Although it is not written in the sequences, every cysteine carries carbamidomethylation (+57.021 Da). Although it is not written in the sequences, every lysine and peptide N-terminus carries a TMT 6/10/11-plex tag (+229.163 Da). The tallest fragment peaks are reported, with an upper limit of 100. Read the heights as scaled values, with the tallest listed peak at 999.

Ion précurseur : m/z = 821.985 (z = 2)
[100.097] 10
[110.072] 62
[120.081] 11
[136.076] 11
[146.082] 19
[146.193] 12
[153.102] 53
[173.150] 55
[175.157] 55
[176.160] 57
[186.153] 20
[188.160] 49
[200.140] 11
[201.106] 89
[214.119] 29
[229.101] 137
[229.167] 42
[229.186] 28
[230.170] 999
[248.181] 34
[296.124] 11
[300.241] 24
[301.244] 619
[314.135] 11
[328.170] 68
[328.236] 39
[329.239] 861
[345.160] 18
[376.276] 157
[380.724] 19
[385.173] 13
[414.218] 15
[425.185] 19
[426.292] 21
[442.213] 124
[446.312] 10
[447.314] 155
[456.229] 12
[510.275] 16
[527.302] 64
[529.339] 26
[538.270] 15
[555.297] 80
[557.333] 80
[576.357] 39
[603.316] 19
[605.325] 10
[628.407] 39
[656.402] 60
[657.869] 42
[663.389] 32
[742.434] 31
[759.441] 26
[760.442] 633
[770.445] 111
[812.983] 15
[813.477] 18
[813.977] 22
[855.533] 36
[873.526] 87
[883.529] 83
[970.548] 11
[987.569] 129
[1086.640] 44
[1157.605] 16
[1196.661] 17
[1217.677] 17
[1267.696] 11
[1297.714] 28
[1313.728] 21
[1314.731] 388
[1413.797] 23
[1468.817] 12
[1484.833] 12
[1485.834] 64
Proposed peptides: {"VPMVNLPSEAK": 0.99}
Modified residues: only the fixed ones; Intensity explained: 85%; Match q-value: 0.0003; Protein: Solute carrier family 2 member 3b (slc2a3b, A0A669EL87); Protein positions: 514-524; Protein's organism: Oreochromis niloticus; Measured neutral mass: 1641.955 Da; Residues the ladder does not order: none
Fragment annotation:
230.170	whole tag
329.239	b1
760.442	y5
301.244	a1
1314.731	y10
376.276	y1
447.314	y2
229.101	internal PM
987.569	y7
442.213	internal PMVN
770.445	b5
201.106	internal PM-CO
873.526	y6
883.529	b6
555.297	internal PMVNL
557.333	b3
328.170	internal PMV
656.402	b4
1086.640	y8
657.869	y10(2+)
576.357	y3
628.407	a4
855.533	a6
663.389	y4
742.434	y5-H2O
214.119	internal VN
1297.714	y10-NH3
529.339	a3
813.977	precursor-NH3(2+) M+1
426.292	b2
380.724	y5(2+)
345.160	internal MVN
813.477	precursor-NH3(2+)
1196.661	b9
1217.677	y9
812.983	precursor-H2O(2+)
385.173	internal PSEA
970.548	y7-NH3
1267.696	b10
296.124	internal PSE-H2O
314.135	internal PSE

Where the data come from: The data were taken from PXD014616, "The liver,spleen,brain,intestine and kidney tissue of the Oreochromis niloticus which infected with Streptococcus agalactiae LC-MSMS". Biological source: Oreochromis niloticus niloticus. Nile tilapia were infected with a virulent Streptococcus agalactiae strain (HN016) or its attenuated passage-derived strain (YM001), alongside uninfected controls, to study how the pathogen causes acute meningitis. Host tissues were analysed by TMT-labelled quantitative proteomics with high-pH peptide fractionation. Experimental condition: fraction: 5. The proteins were cleaved with trypsin. Fragmentation by HCD; spectra measured on Q Exactive.